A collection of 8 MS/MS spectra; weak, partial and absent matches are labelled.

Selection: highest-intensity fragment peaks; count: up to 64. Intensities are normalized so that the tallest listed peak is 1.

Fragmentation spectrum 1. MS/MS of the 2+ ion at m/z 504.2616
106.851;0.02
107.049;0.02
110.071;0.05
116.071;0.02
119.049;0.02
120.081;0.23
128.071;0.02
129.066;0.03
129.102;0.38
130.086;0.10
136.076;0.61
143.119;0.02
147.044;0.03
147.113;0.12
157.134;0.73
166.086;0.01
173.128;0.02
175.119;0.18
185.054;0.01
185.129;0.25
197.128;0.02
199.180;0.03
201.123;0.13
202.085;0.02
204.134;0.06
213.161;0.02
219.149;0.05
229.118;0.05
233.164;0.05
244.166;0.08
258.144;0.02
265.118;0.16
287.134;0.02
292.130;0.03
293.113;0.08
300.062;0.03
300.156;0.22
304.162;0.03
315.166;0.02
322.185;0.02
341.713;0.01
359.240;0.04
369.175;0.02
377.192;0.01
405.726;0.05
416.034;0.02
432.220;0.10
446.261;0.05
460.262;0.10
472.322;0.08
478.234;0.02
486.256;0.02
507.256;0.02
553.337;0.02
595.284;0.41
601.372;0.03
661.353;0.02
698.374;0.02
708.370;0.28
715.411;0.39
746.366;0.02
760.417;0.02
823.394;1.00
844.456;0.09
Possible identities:
- ALDIYQER (90%)
Matched peaks: 136.076 -> imm(Y), 157.134 -> a2, 175.119 -> y1, 185.129 -> b2, 201.123 -> int(LD-CO), 229.118 -> int(LD), 287.134 -> y2-NH3, 292.130 -> int(YQ), 300.156 -> b3, 304.162 -> y2, 432.220 -> y3, 595.284 -> y4, 708.370 -> y5, 823.394 -> y6

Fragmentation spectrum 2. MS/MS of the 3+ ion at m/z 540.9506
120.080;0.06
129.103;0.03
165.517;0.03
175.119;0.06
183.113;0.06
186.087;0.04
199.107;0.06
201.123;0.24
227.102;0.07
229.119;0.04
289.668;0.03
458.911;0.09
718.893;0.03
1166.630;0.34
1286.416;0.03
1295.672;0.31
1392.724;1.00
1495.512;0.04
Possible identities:
- EVPETERPFTFLR (75%)
- none of these (25%)
Matched peaks: 120.080 -> imm(F), 175.119 -> y1, 199.107 -> int(PE-CO), 201.123 -> a2, 227.102 -> int(PE), 229.119 -> b2, 1166.630 -> y9, 1295.672 -> y10, 1392.724 -> y11

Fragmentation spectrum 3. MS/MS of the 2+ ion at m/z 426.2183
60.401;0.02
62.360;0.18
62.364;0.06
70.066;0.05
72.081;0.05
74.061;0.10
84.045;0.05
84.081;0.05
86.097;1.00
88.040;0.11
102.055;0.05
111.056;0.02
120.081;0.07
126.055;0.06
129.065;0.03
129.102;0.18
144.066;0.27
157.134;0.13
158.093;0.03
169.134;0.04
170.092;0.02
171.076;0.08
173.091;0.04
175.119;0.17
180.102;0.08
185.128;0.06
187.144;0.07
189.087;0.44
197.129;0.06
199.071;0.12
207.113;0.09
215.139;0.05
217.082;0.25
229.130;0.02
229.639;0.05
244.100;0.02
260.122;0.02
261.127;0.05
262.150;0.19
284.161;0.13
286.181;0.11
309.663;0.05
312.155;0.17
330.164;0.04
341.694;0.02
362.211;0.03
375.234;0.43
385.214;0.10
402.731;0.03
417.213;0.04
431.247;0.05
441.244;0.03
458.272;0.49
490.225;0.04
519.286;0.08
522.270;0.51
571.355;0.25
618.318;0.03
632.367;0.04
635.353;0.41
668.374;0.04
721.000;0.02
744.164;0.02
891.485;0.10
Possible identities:
- DTLM(+15.99)ISR (85%)
- none of these (15%)
Matched peaks: 74.061 -> imm(T), 86.097 -> imm(L/I), 88.040 -> a1, 158.093 -> y1-NH3, 175.119 -> y1, 187.144 -> int(TL-CO), 189.087 -> a2, 197.129 -> int(TL-H2O), 199.071 -> b2-H2O, 215.139 -> int(TL), 217.082 -> b2, 261.127 -> int(LM(+15.99)), 262.150 -> y2, 312.155 -> b3-H2O, 330.164 -> b3, 375.234 -> y3, 417.213 -> precursor-H2O++, 458.272 -> y4-CH4SO, 522.270 -> y4, 571.355 -> y5-CH4SO, 635.353 -> y5

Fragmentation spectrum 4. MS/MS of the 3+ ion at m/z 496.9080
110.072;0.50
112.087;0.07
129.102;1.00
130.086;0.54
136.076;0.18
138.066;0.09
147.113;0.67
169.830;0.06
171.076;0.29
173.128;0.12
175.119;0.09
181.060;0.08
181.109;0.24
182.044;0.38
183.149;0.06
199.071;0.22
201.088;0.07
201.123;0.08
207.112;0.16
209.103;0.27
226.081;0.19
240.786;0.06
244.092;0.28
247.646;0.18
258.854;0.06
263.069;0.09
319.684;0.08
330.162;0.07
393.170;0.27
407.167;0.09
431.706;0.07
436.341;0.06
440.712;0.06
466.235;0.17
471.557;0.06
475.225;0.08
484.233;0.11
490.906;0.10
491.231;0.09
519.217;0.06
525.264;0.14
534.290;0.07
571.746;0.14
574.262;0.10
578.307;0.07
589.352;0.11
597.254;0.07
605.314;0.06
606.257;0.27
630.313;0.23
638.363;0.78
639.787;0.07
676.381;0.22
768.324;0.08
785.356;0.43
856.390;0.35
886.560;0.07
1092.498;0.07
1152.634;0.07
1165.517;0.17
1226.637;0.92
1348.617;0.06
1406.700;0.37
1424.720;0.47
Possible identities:
- DM(+15.99)AERGHSLESIK (75%)
- none of these (25%)
Matched peaks: 110.072 -> imm(H), 112.087 -> imm(R-NH3), 129.102 -> y1-H2O, 130.086 -> y1-NH3, 147.113 -> y1, 199.071 -> b2-CH4SO, 263.069 -> b2, 330.162 -> int(SLE), 407.167 -> b7++, 490.906 -> precursor-H2O+++, 491.231 -> precursor-NH3+++, 571.746 -> b10++, 578.307 -> y10++, 589.352 -> y5, 605.314 -> y11-NH3++, 606.257 -> b11-H2O++, 676.381 -> y6, 1165.517 -> b11-CH4SO, 1226.637 -> y11

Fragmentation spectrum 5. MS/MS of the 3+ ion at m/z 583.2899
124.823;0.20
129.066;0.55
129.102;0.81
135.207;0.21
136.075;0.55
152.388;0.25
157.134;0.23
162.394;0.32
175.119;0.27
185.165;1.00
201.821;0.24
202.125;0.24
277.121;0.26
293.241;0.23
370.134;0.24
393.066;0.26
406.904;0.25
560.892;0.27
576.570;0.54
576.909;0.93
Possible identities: unidentified

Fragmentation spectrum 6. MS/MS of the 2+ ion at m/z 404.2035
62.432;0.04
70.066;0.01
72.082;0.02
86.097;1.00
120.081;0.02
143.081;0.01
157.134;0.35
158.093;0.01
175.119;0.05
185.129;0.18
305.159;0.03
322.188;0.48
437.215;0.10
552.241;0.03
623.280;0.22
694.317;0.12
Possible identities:
- LAADDFR (98%)
Matched peaks: 86.097 -> imm(L/I), 120.081 -> imm(F), 143.081 -> int(AA), 157.134 -> a2, 158.093 -> y1-NH3, 175.119 -> y1, 185.129 -> b2, 305.159 -> y2-NH3, 322.188 -> y2, 437.215 -> y3, 552.241 -> y4, 623.280 -> y5, 694.317 -> y6

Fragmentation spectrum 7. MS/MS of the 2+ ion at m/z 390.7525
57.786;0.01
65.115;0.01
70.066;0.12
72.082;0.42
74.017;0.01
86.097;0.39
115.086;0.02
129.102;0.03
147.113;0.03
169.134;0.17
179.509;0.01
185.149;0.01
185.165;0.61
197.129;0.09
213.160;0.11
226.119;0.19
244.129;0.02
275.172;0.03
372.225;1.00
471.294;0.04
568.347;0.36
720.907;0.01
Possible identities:
- VLPVPQK (85%)
- none of these (15%)
Matched peaks: 70.066 -> imm(P), 72.082 -> imm(V), 86.097 -> imm(L/I), 129.102 -> y1-H2O, 147.113 -> y1, 169.134 -> int(PV-CO), 185.165 -> a2, 197.129 -> int(PV), 213.160 -> b2, 226.119 -> int(PQ), 275.172 -> y2, 372.225 -> y3, 471.294 -> y4, 568.347 -> y5

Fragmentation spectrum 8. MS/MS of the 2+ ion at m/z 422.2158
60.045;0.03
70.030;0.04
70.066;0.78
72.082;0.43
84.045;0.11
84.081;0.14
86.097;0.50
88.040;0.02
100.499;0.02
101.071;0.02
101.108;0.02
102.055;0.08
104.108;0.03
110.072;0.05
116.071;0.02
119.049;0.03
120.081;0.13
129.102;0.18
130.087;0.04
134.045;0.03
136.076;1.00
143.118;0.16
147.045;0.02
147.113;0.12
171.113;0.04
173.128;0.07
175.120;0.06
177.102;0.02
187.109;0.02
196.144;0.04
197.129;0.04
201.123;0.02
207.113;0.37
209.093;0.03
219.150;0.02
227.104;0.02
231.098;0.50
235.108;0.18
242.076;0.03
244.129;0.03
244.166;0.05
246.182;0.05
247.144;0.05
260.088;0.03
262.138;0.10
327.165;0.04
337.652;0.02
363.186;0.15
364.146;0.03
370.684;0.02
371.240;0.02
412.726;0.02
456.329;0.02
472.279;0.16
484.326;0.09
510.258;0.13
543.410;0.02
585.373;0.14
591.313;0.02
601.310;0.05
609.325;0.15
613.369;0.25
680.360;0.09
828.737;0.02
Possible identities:
- YAVFTDK (95%)
Matched peaks: 72.082 -> imm(V), 84.081 -> imm(K-NH3), 88.040 -> imm(D), 101.108 -> imm(K), 120.081 -> imm(F), 129.102 -> y1-H2O, 130.087 -> y1-NH3, 136.076 -> imm(Y), 143.118 -> int(AV-CO), 147.113 -> y1, 171.113 -> int(AV), 207.113 -> a2, 219.150 -> int(VF-CO), 235.108 -> b2, 244.129 -> y2-H2O, 247.144 -> int(VF), 262.138 -> y2, 363.186 -> y3, 510.258 -> y4, 591.313 -> y5-H2O, 609.325 -> y5, 680.360 -> y6

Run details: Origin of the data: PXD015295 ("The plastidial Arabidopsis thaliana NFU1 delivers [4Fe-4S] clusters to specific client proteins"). Sample origin: Arabidopsis thaliana. Digestion enzyme: trypsin. For these measurements the instrument was Q Exactive. Processing: isotope clusters collapsed and converted to charge 1; other peaks left as measured.